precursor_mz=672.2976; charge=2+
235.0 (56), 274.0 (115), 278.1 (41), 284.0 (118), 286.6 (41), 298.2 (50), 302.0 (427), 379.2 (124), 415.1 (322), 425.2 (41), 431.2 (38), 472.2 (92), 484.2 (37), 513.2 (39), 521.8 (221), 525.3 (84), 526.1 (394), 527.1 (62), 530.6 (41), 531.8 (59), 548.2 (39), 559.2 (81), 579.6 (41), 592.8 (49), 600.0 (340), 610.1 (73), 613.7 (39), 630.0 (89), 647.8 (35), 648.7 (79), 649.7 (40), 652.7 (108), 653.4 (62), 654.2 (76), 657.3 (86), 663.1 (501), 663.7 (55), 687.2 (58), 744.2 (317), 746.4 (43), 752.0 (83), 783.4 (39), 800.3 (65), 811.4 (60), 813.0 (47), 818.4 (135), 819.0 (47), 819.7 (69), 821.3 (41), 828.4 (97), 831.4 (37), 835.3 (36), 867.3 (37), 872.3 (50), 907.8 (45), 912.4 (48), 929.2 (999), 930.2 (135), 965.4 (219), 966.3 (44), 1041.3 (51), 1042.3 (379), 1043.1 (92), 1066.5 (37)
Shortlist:
#1 DWLGQSMFTCR - 99%
PTMs: none
Mass error: +0.6 ppm
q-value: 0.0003
Protein: Immunoglobulin heavy constant mu (IGHM, P01871)
Residues: 188-198
Species: Homo sapiens
Precursor neutral mass: 1342.581 Da
Fragment assignments: 929.2 [y8] | 663.1 [precursor-H2O^2+] | 302.0 [b2] | 526.1 [y4] | 1042.3 [y9] | 600.0 [b5] | 415.1 [b3] | 744.2 [y6] | 521.8 [y9^2+] | 965.4 [b8] | 818.4 [b7] | 930.2 [y8 isotope] | 379.2 [y3] | 284.0 [b2-H2O] | 274.0 [a2] | 472.2 [b4] | 657.3 [y5] | 800.3 [b7-H2O] | 527.1 [y4 isotope] | 687.2 [b6] | 872.3 [y7] | 912.4 [y8-NH3] | 966.3 [b8 isotope] | 278.1 [y2] | 1066.5 [b9]

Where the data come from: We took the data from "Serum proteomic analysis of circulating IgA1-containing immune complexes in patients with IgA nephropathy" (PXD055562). Origin (species): Homo sapiens. The digest was prepared with trypsin. Instrument used: LTQ Orbitrap Velos. Fragment m/z values are accurate only to about 0.5.